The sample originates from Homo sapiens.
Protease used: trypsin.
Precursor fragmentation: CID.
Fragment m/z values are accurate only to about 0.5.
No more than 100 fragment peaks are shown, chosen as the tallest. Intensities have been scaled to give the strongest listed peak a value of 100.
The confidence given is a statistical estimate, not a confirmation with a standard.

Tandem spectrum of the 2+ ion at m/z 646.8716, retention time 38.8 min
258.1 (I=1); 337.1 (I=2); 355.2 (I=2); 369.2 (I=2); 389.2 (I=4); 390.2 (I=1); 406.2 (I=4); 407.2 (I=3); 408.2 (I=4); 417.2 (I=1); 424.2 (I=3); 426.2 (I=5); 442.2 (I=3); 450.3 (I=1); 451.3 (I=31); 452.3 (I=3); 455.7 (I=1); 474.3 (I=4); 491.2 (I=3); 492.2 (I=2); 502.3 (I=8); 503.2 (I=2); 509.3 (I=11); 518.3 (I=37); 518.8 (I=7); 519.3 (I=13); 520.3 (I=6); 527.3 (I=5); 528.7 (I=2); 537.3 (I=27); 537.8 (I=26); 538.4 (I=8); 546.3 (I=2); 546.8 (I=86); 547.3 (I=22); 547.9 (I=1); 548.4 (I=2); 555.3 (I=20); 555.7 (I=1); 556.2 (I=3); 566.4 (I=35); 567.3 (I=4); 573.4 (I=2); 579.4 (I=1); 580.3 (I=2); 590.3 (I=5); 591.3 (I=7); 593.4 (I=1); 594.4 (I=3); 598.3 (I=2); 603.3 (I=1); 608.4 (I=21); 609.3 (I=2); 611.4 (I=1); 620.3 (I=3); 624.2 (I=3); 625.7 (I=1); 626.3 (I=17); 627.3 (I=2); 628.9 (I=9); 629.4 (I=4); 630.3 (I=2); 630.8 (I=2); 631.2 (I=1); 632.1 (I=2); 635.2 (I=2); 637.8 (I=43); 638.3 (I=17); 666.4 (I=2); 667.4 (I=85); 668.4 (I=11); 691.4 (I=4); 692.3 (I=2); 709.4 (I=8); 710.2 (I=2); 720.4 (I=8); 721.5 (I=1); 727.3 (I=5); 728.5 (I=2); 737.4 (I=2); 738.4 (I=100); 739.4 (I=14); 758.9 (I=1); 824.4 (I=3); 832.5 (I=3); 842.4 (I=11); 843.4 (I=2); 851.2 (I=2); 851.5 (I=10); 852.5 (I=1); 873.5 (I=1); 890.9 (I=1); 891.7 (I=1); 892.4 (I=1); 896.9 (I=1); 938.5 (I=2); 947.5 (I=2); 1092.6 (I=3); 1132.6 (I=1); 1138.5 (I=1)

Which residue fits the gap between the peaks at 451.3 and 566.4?
They sit 115.1 apart, and that matches aspartate (D) (residue mass 115.0).

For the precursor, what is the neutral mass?
1291.729 Da, calculated as (m/z − 1.00728) × 2.

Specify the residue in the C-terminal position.
Lysine (K).

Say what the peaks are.
y4 738.4
y8(2+) 546.8
y3 667.4
parent-H2O(2+) 637.8
y7(2+) 518.3
y2 566.4
y1 451.3
b6-H2O 537.3
y8-H2O(2+) 537.8
b7-H2O 608.4
b6 555.3
b7 626.3
y4 13C 739.4
b9 842.4
y7-H2O(2+) 509.3
y3 13C 668.4
y5 851.5
b8-H2O 709.4
y4-H2O 720.4
b8 727.3
a6 527.3
y5(2+) 426.2
y2 13C 567.3
b5-H2O 424.2
y1 13C 452.3
b9-H2O 824.4
b5 442.2
y8 1092.6
b4-H2O 337.1
b7-H2O 13C 609.3
y6 938.5
b7 13C 627.3
b9 13C 843.4
b8 13C 728.5
b8-H2O 13C 710.2
y5 13C 852.5
y4-H2O 13C 721.5

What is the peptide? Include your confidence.
SLGPSLATDK(tmtpro)
Probability correct: 99%
Other possibilities: n/a

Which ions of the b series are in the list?
b5, b6, b7, b8 and b9.

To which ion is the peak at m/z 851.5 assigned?
For m/z 851.5, the assignment is y5: the last 5 residues (LATDK), charge 1+.

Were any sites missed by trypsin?
There are none.

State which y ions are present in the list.
y1, y2, y3, y4, y5, y6, y7 and y8.